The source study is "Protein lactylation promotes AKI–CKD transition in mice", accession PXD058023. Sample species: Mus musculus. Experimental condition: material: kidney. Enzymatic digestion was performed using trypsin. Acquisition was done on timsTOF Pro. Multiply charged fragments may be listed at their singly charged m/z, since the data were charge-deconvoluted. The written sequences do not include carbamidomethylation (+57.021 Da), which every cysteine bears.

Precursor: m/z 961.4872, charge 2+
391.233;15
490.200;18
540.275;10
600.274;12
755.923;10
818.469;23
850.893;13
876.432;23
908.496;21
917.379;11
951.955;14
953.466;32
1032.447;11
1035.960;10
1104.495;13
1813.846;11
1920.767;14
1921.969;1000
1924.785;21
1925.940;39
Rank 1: GIHEYDFEIK[hydroxyisobutyryl]NVPFK - speculative, 35%; else anything else - fair, 65%
Fragment annotation:
precursor: 1921.969
y13^2: 876.432
y6: 818.469
y3: 391.233
b9: 1104.495
b5: 600.274